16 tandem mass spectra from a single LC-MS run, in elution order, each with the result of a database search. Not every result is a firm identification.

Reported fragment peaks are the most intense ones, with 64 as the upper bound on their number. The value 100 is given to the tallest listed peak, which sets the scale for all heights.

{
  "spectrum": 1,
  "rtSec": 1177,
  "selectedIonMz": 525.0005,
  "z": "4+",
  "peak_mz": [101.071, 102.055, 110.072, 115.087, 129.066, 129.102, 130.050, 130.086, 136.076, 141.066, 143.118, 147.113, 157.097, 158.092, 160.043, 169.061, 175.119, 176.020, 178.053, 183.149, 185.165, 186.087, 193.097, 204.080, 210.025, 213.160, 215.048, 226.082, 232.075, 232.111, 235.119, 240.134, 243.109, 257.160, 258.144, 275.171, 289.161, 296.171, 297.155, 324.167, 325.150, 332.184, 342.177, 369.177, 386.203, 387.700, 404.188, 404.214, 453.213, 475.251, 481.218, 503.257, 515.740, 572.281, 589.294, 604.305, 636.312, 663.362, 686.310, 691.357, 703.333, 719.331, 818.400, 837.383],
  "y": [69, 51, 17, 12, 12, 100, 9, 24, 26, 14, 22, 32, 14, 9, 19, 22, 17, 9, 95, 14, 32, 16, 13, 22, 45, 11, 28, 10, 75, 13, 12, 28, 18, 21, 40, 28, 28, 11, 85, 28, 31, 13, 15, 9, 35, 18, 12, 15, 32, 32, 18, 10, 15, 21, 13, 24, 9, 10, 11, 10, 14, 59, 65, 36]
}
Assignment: QGGVEPYMH[+57.0215]PIQNNAEQK [doubtful]
Assigned peaks: 129.102 [y1-H2O], 101.071 [a1], 102.055 [imm. E], 258.144 [y2-NH3], 386.203 [y3-H2O], 475.251 [y4], 147.113 [y1], 453.213 [b5-H2O], 325.150 [b4-NH3], 275.171 [y2], 324.167 [b4-H2O], 136.076 [imm. Y], 130.086 [y1-NH3], 169.061 [b2-NH3], 257.160 [y2-H2O], 243.109 [b3], 110.072 [imm. H], 186.087 [b2], 404.214 [y3], 342.177 [b4], 703.333 [y6], 589.294 [y5], 686.310 [y6-NH3], 226.082 [b3-NH3], 158.092 [a2]

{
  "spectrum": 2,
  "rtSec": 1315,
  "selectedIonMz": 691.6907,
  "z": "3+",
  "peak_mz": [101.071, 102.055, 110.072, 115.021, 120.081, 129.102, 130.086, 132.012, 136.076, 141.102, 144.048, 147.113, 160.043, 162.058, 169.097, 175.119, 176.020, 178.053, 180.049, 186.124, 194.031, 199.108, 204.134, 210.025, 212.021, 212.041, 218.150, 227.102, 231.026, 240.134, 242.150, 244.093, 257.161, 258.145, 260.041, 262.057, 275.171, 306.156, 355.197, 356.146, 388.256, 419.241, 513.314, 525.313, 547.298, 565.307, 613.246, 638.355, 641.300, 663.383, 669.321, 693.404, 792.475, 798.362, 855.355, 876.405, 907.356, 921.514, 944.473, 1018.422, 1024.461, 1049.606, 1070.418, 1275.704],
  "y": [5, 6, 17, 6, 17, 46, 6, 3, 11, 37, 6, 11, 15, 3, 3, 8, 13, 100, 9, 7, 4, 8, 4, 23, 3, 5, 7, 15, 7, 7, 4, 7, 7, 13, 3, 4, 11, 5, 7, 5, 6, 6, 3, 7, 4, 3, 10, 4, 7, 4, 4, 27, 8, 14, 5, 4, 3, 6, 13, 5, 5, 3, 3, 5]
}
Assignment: [+57.0215]-KPEEGAEPEKEVPAHLQK [tentative]; K[+57.0215]PEEGAEPEKEVPAHLQK [doubtful]
The fragments leave the site open.
Assigned peaks, assuming the first: 129.102 [y1-H2O], 693.404 [y6], 110.072 [imm. H], 798.362 [b7], 258.145 [y2-NH3], 944.473 [y17²⁺], 275.171 [y2], 147.113 [y1], 613.246 [int(PEEGAE)], 792.475 [y7], 641.300 [b11²⁺], 257.161 [y2-H2O], 525.313 [y4], 186.124 [b1], 355.197 [int(PEK)], 102.055 [imm. E], 921.514 [y8], 130.086 [y1-NH3], 388.256 [y3], 419.241 [int(PAHL)], 356.146 [int(PEE)], 1275.704 [y11], 1024.461 [b9], 306.156 [int(PAH)], 101.071 [imm. Q], 638.355 [y11²⁺], 547.298 [int(PAHLQ)], 669.321 [b6], 1049.606 [y9]

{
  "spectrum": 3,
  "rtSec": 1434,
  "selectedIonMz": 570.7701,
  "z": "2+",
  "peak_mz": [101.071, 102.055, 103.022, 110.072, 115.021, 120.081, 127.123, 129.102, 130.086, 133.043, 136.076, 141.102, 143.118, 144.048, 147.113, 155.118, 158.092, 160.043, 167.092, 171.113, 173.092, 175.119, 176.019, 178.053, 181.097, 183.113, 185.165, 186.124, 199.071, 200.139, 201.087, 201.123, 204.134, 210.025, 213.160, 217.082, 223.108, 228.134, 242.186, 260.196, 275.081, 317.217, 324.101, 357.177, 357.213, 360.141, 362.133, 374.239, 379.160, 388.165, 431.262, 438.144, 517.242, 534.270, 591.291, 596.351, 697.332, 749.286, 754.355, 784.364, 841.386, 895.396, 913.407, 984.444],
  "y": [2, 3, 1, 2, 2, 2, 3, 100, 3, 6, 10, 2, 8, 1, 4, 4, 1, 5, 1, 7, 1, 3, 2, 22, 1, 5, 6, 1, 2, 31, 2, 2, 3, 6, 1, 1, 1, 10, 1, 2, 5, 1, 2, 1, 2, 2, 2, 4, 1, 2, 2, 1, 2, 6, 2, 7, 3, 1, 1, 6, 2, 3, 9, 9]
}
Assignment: unknown

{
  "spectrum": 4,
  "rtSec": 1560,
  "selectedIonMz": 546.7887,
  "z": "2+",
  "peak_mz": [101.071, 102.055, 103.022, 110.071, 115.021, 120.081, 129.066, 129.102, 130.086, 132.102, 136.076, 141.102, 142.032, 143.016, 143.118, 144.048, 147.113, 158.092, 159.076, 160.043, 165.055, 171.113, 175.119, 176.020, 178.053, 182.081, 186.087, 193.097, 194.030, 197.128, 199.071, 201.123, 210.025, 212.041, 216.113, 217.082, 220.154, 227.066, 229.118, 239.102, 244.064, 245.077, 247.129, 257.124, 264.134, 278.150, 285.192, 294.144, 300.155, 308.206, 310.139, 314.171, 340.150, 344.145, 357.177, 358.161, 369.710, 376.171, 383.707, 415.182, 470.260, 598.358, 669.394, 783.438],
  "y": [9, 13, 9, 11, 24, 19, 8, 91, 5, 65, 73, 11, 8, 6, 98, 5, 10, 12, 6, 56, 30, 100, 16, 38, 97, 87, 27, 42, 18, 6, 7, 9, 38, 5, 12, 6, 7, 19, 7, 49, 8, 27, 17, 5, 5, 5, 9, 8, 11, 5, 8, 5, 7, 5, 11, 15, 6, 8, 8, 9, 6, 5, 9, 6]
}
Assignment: [+57.0215]-VKEALANAGY [tentative]; VK[+57.0215]EALANAGY [doubtful]
The fragments leave the site open.
Assigned peaks, assuming the first: 129.102 [a1], 182.081 [y1], 136.076 [imm. Y], 239.102 [y2], 102.055 [imm. E], 669.394 [b6], 285.192 [b2], 383.707 [b7-NH3²⁺], 310.139 [y3], 783.438 [b7], 598.358 [b5], 314.171 [int(EAL)], 257.124 [int(ANA)]

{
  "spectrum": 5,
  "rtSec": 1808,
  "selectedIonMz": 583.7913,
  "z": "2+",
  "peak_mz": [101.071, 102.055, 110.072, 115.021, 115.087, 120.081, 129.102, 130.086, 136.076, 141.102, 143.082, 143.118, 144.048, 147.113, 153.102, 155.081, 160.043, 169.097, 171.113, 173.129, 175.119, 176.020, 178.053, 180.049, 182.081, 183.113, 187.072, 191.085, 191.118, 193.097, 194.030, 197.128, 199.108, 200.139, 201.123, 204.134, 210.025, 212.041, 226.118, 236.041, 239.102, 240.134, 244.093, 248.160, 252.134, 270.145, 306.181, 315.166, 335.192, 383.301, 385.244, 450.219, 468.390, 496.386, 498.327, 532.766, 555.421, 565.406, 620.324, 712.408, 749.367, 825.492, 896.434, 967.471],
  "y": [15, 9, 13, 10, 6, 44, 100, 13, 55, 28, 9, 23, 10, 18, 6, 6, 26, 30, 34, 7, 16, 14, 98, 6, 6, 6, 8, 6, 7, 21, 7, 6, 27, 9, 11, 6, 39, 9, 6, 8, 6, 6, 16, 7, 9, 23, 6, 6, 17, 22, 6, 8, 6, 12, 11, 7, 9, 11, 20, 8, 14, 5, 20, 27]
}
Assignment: TPAFEGLDSTK selected as M+1 [confident]
Assigned peaks: 129.102 [y1-H2O], 120.081 [imm. F], 171.113 [a2], 199.108 [b2], 967.471 [y9], 270.145 [b3], 896.434 [y8], 620.324 [y6], 147.113 [y1], 335.192 [y3], 749.367 [y7], 130.086 [y1-NH3], 102.055 [imm. E], 252.134 [b3-H2O], 450.219 [y4], 532.766 [y10²⁺], 248.160 [y2]

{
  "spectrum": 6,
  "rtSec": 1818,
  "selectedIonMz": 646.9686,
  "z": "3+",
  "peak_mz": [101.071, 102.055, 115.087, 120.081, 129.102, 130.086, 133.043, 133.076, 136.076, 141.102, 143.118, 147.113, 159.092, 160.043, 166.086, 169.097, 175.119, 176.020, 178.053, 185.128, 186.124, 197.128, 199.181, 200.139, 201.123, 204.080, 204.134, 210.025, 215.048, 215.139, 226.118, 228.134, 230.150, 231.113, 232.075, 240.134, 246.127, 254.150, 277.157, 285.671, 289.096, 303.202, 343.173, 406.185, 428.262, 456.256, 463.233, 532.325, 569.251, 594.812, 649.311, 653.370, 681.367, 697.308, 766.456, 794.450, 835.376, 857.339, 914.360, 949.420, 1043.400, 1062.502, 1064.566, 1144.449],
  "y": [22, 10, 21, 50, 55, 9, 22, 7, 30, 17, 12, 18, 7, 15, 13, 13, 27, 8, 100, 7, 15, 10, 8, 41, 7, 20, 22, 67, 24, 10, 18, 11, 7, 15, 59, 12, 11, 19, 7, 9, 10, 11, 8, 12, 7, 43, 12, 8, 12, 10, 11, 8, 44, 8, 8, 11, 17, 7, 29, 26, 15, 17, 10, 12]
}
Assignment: RGELPQLTEGC[+57.0215]QYAC[+57.0215]R selected as M+1 [confident]
Assigned peaks: 681.367 [b6], 456.256 [b4], 136.076 [imm. Y], 914.360 [y7], 175.119 [y1], 101.071 [imm. Q], 133.043 [imm. C(cam)], 1043.400 [y8], 406.185 [y3], 569.251 [y4], 1144.449 [y9], 794.450 [b7], 102.055 [imm. E], 653.370 [a6], 697.308 [y5], 766.456 [a7], 343.173 [b3], 857.339 [y6], 277.157 [b5²⁺], 428.262 [a4]

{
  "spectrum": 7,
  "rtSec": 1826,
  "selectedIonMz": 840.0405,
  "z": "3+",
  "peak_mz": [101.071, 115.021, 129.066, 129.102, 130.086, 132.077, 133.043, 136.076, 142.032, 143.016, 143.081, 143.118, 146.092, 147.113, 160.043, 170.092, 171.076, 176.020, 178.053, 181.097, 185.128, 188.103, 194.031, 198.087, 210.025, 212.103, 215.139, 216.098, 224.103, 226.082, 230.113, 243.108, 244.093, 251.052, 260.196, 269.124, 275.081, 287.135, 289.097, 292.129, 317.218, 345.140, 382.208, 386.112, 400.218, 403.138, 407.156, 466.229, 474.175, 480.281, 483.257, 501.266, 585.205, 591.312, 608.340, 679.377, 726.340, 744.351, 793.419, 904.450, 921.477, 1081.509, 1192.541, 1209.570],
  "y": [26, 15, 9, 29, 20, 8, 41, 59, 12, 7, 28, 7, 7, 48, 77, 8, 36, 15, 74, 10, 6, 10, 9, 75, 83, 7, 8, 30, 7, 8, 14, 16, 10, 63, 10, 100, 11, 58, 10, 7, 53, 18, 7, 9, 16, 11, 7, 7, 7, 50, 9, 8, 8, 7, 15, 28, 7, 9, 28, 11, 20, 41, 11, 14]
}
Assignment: [+57.0215]-GTALTQDYC[+57.0215]NQQC[+57.0215]QNAQYGLK [leaning]
Assigned peaks: 269.124 [b3-H2O], 198.087 [b2-H2O], 136.076 [imm. Y], 287.135 [b3], 317.218 [y3], 480.281 [y4], 147.113 [y1], 133.043 [imm. C(cam)], 1081.509 [y9], 216.098 [b2], 129.102 [y1-H2O], 679.377 [y6], 793.419 [y7], 101.071 [imm. Q], 921.477 [y8], 130.086 [y1-NH3], 345.140 [int(TQD)], 400.218 [b4], 243.108 [int(NQ)], 608.340 [y5], 1209.570 [y10], 230.113 [int(TQ)], 275.081 [int(C[+57.0215]N)], 1192.541 [y10-NH3], 403.138 [int(C[+57.0215]NQ)], 904.450 [y8-NH3], 260.196 [y2], 244.093 [int(QD)], 289.097 [int(QC[+57.0215])], 188.103 [a2], 483.257 [b5-H2O], 744.351 [b7], 215.139 [int(LT)], 501.266 [b5], 382.208 [b4-H2O], 474.175 [int(C[+57.0215]QNA)], 591.312 [y5-NH3], 407.156 [int(QDY)], 292.129 [int(QY)], 726.340 [y12²⁺], 212.103 [int(TQ-H2O)], 185.128 [int(AL)]

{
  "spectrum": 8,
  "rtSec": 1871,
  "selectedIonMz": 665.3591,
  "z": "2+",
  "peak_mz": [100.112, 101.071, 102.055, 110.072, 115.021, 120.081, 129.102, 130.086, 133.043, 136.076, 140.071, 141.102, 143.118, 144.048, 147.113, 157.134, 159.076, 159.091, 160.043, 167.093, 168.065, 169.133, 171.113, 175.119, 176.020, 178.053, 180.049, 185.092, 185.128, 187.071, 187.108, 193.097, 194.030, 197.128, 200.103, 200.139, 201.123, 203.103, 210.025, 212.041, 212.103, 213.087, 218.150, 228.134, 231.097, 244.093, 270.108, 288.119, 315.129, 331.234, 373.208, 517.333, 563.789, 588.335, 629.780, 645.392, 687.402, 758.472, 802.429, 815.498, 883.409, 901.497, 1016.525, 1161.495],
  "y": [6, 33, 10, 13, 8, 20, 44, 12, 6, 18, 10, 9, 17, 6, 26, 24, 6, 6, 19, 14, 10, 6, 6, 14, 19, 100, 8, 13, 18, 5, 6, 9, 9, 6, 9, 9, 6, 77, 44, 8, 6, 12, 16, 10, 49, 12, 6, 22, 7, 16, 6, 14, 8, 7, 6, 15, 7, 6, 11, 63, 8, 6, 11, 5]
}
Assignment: LAQDVDVQELAK selected as M+1 [confident]
Assigned peaks: 129.102 [y1-H2O], 101.071 [imm. Q], 147.113 [y1], 157.134 [a2], 185.128 [b2], 218.150 [y2], 331.234 [y3], 130.086 [y1-NH3], 1016.525 [y9], 802.429 [y7], 102.055 [imm. E], 200.139 [y2-H2O], 563.789 [y10-H2O²⁺], 687.402 [y6], 588.335 [y5], 901.497 [y8], 201.123 [y2-NH3]

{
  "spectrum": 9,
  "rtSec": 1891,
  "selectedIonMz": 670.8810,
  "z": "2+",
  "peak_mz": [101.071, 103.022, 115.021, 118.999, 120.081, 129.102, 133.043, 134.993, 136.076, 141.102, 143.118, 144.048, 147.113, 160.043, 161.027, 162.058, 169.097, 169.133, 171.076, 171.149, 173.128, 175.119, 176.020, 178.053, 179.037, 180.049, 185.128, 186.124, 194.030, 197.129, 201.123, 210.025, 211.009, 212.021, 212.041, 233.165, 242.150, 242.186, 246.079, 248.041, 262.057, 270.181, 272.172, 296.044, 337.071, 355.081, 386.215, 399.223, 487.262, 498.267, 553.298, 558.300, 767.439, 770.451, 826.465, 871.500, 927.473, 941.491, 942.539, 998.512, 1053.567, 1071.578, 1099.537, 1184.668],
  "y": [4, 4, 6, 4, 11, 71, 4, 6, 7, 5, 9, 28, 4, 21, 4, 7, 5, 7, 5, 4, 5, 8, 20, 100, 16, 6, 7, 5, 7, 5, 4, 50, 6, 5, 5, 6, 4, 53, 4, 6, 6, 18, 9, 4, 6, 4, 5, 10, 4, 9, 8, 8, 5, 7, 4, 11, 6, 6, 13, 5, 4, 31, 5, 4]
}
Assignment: [+57.0215]-VLEATVIATGPGR [leaning]
Assigned peaks: 129.102 [a1], 242.186 [a2], 1071.578 [y11], 270.181 [b2], 942.539 [y10], 871.500 [y9], 399.223 [b3], 175.119 [y1], 553.298 [b5-H2O], 558.300 [y6], 770.451 [y8], 386.215 [y4], 487.262 [y5], 1184.668 [y12], 1053.567 [y11-H2O]

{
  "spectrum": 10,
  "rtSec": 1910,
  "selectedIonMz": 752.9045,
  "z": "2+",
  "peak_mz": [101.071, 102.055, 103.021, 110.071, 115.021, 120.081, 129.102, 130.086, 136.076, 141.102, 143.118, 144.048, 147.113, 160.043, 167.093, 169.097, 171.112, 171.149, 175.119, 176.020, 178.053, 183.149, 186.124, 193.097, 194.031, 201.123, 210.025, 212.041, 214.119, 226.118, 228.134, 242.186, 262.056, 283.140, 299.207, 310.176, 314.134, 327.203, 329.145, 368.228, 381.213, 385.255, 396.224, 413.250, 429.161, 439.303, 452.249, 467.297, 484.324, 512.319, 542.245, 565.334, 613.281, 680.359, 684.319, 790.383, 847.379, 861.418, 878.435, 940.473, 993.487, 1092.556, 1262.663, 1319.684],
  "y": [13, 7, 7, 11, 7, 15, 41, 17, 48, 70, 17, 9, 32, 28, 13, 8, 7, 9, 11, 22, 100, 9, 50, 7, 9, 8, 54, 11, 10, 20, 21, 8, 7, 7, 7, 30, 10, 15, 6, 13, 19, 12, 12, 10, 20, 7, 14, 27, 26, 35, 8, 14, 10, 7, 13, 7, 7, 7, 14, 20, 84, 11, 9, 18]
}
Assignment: [+57.0215]-KGGLVPTDDLAAYK [leaning]; K[+57.0215]GGLVPTDDLAAYK [doubtful]
The fragments leave the site open.
Assigned peaks, assuming the first: 993.487 [y9], 186.124 [b1], 136.076 [imm. Y], 129.102 [y1-H2O], 512.319 [b5], 147.113 [y1], 310.176 [y2], 484.324 [a5], 228.134 [int(GGL)], 226.118 [b2-NH3], 940.473 [b9], 429.161 [int(PTDD)], 381.213 [y3], 1319.684 [y13], 130.086 [y1-NH3], 327.203 [int(GGLV)], 565.334 [y5], 452.249 [y4], 396.224 [b4-NH3], 385.255 [a4], 1092.556 [y10], 613.281 [int(PTDDLA)], 314.134 [int(PTD)], 413.250 [b4], 1262.663 [y12], 542.245 [int(PTDDL)], 680.359 [y6], 283.140 [b3-NH3]

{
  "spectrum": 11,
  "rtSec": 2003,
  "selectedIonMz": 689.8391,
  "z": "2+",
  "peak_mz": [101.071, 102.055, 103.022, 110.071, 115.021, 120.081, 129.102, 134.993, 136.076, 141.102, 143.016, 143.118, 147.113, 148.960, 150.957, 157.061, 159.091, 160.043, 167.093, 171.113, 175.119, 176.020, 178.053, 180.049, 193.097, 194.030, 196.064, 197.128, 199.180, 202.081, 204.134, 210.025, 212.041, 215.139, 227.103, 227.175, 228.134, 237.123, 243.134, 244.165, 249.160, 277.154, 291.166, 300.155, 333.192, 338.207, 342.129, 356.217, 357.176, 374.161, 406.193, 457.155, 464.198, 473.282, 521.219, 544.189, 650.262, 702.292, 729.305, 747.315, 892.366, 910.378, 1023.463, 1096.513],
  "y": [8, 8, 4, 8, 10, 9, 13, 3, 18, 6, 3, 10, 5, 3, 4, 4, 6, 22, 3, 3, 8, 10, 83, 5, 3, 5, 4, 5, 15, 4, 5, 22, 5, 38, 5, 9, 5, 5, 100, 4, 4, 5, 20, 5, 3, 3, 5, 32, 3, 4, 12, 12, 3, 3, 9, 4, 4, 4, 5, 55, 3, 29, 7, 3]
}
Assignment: LEIIYPEDD[+57.0215]SK [doubtful]; LEIIYPEDDSK[+57.0215] [doubtful]
The fragments leave the site open.
Assigned peaks, assuming the first: 243.134 [b2], 747.315 [y6], 215.139 [a2], 356.217 [b3], 910.378 [y7], 136.076 [imm. Y], 199.180 [int(II-CO)], 129.102 [y1-H2O], 406.193 [y3], 521.219 [y4], 227.175 [int(II)], 102.055 [imm. E], 1023.463 [y8], 147.113 [y1], 277.154 [int(IY)], 729.305 [y6-H2O], 342.129 [int(PED)], 227.103 [int(PE)], 650.262 [y5], 249.160 [int(IY-CO)], 374.161 [y6²⁺], 892.366 [y7-H2O], 338.207 [b3-H2O]

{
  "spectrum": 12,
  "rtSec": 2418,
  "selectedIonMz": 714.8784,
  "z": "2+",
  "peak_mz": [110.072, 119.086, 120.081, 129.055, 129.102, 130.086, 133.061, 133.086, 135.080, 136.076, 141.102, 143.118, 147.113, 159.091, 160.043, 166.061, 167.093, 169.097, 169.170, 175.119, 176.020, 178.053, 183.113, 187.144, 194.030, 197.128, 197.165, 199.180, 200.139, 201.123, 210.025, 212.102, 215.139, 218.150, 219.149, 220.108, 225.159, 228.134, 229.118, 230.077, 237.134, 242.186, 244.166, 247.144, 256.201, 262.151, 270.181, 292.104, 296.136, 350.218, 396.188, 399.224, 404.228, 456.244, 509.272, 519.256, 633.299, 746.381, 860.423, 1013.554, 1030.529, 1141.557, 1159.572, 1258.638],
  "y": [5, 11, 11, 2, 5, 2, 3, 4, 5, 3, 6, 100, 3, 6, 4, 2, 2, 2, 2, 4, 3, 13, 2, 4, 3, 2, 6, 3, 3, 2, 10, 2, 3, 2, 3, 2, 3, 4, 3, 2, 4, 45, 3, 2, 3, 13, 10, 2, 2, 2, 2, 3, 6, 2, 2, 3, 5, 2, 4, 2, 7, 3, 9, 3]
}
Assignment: [+57.0215]-IVEGLNLNDWAK [fairly confident]
Assigned peaks: 143.118 [a1], 242.186 [a2], 270.181 [b2], 1159.572 [y10], 1030.529 [y9], 159.091 [imm. W], 404.228 [y3], 129.102 [y1-H2O], 633.299 [y5], 860.423 [y7], 228.134 [int(LN)], 519.256 [y4], 399.224 [b3], 1258.638 [y11], 200.139 [y2-H2O], 147.113 [y1], 229.118 [int(VE)], 1141.557 [y10-H2O], 746.381 [y6], 130.086 [y1-NH3], 201.123 [y2-NH3], 218.150 [y2], 456.244 [b4], 230.077 [int(ND)]

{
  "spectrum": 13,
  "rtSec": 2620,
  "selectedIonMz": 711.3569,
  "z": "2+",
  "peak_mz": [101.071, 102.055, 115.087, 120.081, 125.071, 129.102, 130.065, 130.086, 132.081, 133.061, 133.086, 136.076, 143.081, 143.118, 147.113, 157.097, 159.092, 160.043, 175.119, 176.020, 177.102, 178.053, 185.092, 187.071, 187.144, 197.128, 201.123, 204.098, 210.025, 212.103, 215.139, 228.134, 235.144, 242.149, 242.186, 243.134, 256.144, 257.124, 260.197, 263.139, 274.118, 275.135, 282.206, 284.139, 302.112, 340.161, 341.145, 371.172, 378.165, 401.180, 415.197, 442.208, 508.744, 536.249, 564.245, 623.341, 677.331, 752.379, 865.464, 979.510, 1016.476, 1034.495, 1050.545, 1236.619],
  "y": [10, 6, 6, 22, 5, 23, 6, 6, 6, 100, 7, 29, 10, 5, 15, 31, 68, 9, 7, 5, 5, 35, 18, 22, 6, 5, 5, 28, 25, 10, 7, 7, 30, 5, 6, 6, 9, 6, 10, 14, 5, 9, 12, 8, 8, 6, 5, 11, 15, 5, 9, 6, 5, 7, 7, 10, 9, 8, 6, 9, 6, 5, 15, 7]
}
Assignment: SPWANLESFELK selected as M+1 [confident]
Assigned peaks: 159.092 [imm. W], 157.097 [a2], 129.102 [y1-H2O], 120.081 [imm. F], 185.092 [b2], 1050.545 [y9], 147.113 [y1], 371.172 [b3], 260.197 [y2], 623.341 [y5], 979.510 [y8], 752.379 [y6], 1236.619 [y10], 865.464 [y7], 242.186 [y2-H2O], 442.208 [b4], 102.055 [imm. E], 130.086 [y1-NH3]

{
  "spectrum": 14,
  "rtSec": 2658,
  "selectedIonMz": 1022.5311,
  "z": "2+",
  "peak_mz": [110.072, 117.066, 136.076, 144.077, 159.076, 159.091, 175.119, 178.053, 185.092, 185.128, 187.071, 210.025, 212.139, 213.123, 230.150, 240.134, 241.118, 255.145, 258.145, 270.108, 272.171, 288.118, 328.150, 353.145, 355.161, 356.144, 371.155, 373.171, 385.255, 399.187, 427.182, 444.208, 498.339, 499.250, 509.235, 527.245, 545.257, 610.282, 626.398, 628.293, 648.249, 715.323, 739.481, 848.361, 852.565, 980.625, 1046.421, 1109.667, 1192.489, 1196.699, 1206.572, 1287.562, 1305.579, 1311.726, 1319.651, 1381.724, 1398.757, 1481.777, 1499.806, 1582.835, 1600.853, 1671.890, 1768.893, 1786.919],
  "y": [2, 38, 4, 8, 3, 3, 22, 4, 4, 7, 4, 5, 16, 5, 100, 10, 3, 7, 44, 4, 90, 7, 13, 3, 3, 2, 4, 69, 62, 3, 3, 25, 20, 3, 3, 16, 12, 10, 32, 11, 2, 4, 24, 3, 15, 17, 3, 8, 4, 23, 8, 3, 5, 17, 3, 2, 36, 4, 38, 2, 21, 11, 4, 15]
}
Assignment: [+57.0215]-SLDATTSDSEQLLQILPR [tentative]
Assigned peaks: 230.150 [a2], 272.171 [y2], 373.171 [b3], 385.255 [y3], 258.145 [b2], 1499.806 [y13], 117.066 [a1], 1398.757 [y12], 626.398 [y5], 444.208 [b4], 739.481 [y6], 1196.699 [y10], 175.119 [y1], 1600.853 [y14], 498.339 [y4], 980.625 [y8], 1311.726 [y11], 527.245 [b5-H2O], 1786.919 [y16], 852.565 [y7], 545.257 [b5], 1671.890 [y15], 628.293 [b6-H2O], 240.134 [b2-H2O], 1109.667 [y9], 255.145 [y2-NH3], 288.118 [int(DAT)], 1305.579 [b12], 270.108 [int(DAT-H2O)], 1192.489 [b11], 715.323 [b7-H2O], 187.071 [int(DA)], 1768.893 [y16-H2O], 848.361 [b8], 1046.421 [b10-H2O], 355.161 [b3-H2O], 159.076 [int(DA-CO)], 1287.562 [b12-H2O], 1381.724 [y12-NH3], 1582.835 [y14-H2O]

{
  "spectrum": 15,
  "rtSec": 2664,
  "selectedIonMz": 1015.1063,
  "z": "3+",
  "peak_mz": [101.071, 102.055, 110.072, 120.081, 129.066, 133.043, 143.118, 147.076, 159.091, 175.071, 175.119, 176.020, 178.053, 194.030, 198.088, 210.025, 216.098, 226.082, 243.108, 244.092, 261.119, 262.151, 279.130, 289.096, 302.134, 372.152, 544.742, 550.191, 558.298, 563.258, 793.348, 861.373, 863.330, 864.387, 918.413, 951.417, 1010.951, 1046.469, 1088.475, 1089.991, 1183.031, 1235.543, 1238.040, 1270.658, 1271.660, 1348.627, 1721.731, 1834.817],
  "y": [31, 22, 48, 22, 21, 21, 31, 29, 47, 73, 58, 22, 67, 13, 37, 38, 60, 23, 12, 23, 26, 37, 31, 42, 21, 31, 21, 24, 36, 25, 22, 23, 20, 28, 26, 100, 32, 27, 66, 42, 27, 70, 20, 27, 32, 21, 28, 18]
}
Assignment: SSSQC[+57.0215]QNASAWLEEDIFHSATEC[+57.0215]VER selected as M+2 [confident]
Assigned peaks: 951.417 [y8], 175.071 [b2], 1235.543 [y10], 1088.475 [y9], 216.098 [int(SQ)], 175.119 [y1], 110.072 [imm. H], 159.091 [imm. W], 1089.991 [y18²⁺], 289.096 [int(QC[+57.0215])], 198.088 [int(SQ-H2O)], 1010.951 [y16²⁺], 372.152 [b4-H2O], 101.071 [imm. Q], 147.076 [a2], 1721.731 [y14], 864.387 [y7], 1046.469 [y17²⁺], 563.258 [y4], 550.191 [b5], 244.092 [b3-H2O], 861.373 [y14²⁺], 793.348 [y6], 120.081 [imm. F], 102.055 [imm. E], 1348.627 [y11], 544.742 [y9²⁺], 302.134 [int(ATE)], 133.043 [imm. C(cam)], 1238.040 [y21-NH3²⁺], 863.330 [b8], 1834.817 [y15], 243.108 [int(QN)]

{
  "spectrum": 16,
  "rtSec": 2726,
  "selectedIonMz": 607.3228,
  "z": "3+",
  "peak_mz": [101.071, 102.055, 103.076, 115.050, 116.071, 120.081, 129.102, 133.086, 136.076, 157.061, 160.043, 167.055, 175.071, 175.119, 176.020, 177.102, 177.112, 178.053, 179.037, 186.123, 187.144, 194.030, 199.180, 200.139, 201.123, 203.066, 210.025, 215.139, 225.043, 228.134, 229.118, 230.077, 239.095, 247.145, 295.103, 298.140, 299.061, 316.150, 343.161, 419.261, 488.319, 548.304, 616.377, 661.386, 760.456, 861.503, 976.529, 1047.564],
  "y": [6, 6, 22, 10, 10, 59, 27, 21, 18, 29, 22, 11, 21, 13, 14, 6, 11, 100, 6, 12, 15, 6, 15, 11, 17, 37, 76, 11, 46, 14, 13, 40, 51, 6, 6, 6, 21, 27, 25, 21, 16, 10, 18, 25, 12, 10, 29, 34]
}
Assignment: SDLLDNLADTVIESGKK selected as M+2 [confident]
Assigned peaks: 203.066 [b2], 1047.564 [y10], 976.529 [y9], 316.150 [b3], 129.102 [y1-H2O], 343.161 [int(LDN)], 661.386 [y6], 419.261 [y4], 175.071 [a2], 760.456 [y7], 861.503 [y8], 548.304 [y5], 298.140 [b3-H2O], 102.055 [imm. E]

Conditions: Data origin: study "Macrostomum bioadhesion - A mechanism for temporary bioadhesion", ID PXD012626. Sample organism: Macrostomum lignano. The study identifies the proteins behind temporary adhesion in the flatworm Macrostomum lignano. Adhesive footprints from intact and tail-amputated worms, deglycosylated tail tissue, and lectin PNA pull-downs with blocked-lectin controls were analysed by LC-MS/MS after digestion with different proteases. Recorded for this sample: strain: DV1; material: adhesive footprints. enzyme=trypsin. Peptides were fragmented with HCD and the spectra were recorded on Q Exactive.